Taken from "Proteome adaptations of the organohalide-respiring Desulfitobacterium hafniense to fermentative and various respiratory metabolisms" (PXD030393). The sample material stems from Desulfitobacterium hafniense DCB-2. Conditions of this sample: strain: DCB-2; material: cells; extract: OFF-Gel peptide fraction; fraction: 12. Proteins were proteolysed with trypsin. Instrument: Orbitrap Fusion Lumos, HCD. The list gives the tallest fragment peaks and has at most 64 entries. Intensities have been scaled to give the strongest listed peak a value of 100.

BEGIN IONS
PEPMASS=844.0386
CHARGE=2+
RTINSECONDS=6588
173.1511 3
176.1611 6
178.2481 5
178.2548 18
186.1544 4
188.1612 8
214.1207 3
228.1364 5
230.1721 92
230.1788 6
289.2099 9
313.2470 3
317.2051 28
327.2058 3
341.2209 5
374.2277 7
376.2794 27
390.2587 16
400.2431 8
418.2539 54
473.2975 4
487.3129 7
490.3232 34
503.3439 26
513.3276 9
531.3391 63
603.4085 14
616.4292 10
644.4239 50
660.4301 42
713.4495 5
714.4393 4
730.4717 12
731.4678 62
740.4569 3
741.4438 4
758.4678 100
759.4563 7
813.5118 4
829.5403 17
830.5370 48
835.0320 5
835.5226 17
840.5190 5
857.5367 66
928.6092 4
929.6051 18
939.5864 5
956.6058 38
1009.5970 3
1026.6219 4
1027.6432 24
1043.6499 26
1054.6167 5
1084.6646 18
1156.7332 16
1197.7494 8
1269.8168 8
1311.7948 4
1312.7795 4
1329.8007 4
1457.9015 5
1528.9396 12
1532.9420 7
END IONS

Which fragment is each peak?
376.2794 (y1 +K[TMT6plex]); 490.3232 (y2 +N); 603.4085 (y3 +L); 660.4301 (y4 +G); 731.4678 (y5 +A); 830.5370 (y6 +V); 929.6051 (y7 +V); 1043.6499 (y8 +N); 1156.7332 (y9 +L); 1269.8168 (y10 +L); 317.2051 (b1 +[TMT6plex]-S); 418.2539 (b2 +T); 531.3391 (b3 +L); 644.4239 (b4 +L); 758.4678 (b5 +N); 857.5367 (b6 +V); 956.6058 (b7 +V); 1027.6432 (b8 +A); 1084.6646 (b9 +G); 1197.7494 (b10 +L); 1311.7948 (b11 +N); 473.2975 (y2-NH3); 714.4393 (y5-NH3); 813.5118 (y6-NH3); 1026.6219 (y8-NH3); 400.2431 (b2-H2O); 513.3276 (b3-H2O); 740.4569 (b5-H2O); 741.4438 (b5-NH3); 939.5864 (b7-NH3); 289.2099 (a1); 390.2587 (a2); 503.3439 (a3); 616.4292 (a4); 730.4717 (a5); 829.5403 (a6); 928.6092 (a7); 835.0320 (p-H2O++); 835.5226 (p-NH3++); 214.1207 (int NV); 228.1364 (int LN); 327.2058 (int LNV); 341.2209 (int LLN); 230.1721 (whole tag)

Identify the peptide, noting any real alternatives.
[TMT6plex]-STLLNVVAGLNK[TMT6plex] (prob. 99%)

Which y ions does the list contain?
y1, y2, y3, y4, y5, y6, y7, y8, y9 and y10.

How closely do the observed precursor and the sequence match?
The calculated m/z comes out at 844.0296, for an error of +10.7 ppm.